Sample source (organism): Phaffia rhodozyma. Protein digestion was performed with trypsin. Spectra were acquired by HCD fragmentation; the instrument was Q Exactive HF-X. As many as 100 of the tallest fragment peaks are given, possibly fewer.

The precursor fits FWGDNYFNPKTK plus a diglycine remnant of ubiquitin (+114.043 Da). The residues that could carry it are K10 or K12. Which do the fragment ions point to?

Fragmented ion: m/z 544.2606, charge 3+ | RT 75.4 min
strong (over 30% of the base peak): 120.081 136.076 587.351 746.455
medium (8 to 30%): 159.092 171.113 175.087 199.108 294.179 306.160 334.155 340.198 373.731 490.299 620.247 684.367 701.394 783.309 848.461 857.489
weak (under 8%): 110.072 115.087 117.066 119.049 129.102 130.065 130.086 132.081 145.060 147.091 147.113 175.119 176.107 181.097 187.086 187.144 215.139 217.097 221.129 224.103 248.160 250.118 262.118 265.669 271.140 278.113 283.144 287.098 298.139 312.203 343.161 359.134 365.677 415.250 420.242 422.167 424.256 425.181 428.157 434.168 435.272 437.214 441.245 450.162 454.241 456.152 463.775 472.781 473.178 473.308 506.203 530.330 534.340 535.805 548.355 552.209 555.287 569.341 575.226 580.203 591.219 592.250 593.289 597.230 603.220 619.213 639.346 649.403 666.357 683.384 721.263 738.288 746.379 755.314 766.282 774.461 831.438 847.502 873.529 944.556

Assigned site K10: FWGDNYFNPK[+114.0429]TK. Localization to K10 is in line with y1 at 147.113 and y2 at 248.160; localization to K12 is not.

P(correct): 99%
Fragment ions:
imm. F: 120.081
y1-18: 129.102
y1-17: 130.086
imm. Y: 136.076
y1: 147.113
imm. W: 159.092
y2: 248.160
NY-28 internal: 250.118
FN internal: 262.118
NY internal: 278.113
GDN internal: 287.098
y4^2: 294.179
a2: 306.160
PK[+114.0429]-28 internal: 312.203
b2: 334.155
PK[+114.0429] internal: 340.198
WGD internal: 359.134
NYF internal: 425.181
PK[+114.0429]T internal: 441.245
GDNY internal: 450.162
NPK[+114.0429] internal: 454.241
WGDN internal: 473.178
y3: 490.299
b4: 506.203
NPK[+114.0429]T internal: 555.287
y4-18: 569.341
y4: 587.351
a5: 592.250
b5-17: 603.220
b5: 620.247
y5-18: 683.384
y5-17: 684.367
y5: 701.394
a6: 755.314
b6-17: 766.282
b6: 783.309
y6-17: 831.438
y6: 848.461
Likely co-fragmented peptide: GSPTPTLFLR/2 at m/z 544.81, with b2 145.060, y1 175.119, b4 343.161, y3 435.272, y4 548.355, y5 649.403, y6 746.455, y7 847.502, y8 944.556